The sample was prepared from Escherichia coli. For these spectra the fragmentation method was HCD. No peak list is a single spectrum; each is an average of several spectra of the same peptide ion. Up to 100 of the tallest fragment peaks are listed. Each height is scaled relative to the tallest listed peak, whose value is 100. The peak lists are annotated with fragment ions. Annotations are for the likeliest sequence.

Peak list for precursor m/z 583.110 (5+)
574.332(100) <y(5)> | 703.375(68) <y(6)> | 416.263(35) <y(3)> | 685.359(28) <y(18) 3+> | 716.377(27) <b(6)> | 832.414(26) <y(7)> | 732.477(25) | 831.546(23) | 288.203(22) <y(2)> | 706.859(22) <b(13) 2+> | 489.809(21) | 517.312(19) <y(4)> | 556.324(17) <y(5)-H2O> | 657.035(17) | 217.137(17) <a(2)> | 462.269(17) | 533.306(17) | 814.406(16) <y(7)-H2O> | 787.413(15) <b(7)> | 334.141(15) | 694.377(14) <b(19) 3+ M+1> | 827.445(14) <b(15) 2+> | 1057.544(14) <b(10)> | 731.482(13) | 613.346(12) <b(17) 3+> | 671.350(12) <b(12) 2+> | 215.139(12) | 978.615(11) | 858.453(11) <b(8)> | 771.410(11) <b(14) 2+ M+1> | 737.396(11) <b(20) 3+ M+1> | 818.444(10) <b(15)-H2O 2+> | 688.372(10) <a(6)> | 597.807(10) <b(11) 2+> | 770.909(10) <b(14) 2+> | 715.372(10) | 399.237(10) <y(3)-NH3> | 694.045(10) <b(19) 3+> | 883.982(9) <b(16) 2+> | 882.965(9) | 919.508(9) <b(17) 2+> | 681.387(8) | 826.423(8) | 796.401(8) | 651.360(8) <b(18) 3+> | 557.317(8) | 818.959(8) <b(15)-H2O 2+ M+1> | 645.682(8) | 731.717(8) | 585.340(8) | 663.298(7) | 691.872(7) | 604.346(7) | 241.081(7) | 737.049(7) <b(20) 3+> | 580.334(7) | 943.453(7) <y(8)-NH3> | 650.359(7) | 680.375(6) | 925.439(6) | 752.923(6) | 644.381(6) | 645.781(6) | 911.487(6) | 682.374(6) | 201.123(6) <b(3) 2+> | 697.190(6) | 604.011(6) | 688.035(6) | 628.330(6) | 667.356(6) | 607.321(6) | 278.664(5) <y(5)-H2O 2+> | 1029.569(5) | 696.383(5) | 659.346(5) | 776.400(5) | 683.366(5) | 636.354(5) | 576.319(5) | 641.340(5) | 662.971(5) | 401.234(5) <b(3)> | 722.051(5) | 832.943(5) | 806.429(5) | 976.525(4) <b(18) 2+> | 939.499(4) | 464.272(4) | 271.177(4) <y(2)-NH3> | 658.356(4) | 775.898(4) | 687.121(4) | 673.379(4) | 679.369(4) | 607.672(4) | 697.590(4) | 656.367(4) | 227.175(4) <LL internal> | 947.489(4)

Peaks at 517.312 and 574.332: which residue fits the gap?
Measured gap 57.020 versus residue mass 57.021: a match to glycine (G).

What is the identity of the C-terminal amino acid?
That is arginine (R).

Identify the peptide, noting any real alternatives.
MIRISDAAQAHFAKLLANQEEGTQIR, secure

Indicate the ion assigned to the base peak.
m/z 574.332 is y(5): the last 5 residues (GTQIR), charge 1+.

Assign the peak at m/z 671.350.
m/z 671.350 is b(12) 2+: the first 12 residues (MIRISDAAQAHF), charge 2+.